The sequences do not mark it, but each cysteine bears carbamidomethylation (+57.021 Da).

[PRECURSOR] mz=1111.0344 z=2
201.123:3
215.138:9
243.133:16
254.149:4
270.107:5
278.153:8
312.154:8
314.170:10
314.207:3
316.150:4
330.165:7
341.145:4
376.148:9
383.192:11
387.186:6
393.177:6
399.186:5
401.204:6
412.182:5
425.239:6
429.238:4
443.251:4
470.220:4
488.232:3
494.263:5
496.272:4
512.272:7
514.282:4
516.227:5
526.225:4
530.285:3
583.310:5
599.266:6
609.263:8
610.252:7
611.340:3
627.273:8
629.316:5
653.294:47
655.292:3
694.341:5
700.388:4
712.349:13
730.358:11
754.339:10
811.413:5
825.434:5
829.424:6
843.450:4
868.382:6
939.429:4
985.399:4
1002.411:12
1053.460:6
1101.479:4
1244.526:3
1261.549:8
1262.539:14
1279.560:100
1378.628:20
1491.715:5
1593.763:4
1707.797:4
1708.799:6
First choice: IEASLDTLVPENANTPYDMK [almost certain]
Mods: none; Formula: C96H153N23O35S; Monoisotopic mass: 2220.0620 Da; Precursor mass error: -3.5 ppm
Ions assigned: 278.15 [y2], 393.18 [y3], 653.29 [y5], 754.34 [y6], 868.38 [y7], 939.43 [y8], 1053.46 [y9], 1279.56 [y11], 1378.63 [y12], 1491.72 [y13], 1707.80 [y15], 243.13 [b2], 314.17 [b3], 401.20 [b4], 514.28 [b5], 629.32 [b6], 730.36 [b7], 843.45 [b8], 376.15 [y3-NH3], 1261.55 [y11-H2O], 1262.54 [y11-NH3], 383.19 [b4-H2O], 496.27 [b5-H2O], 712.35 [b7-H2O], 825.43 [b8-H2O], 215.14 [a2], 201.12 [SL internal], 312.15 [LDT-H2O internal], 314.21 [TLV internal], 316.15 [SLD internal], 330.17 [LDT internal], 341.15 [PEN internal], 387.19 [ASLD internal], 412.18 [PENA internal], 443.25 [LDTL internal], 526.23 [PENAN internal], 627.27 [PENANT internal], 1708.80 [y15 M+1]

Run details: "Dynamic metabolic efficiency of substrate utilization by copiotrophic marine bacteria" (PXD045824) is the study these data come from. The study's record names Alteromonas macleodii and Ruegeria pomeroyi DSS-3. Recorded for this sample: strain: DSS-3; material: cells; medium: acetate. The proteins were cleaved with trypsin. Spectra from Orbitrap Fusion.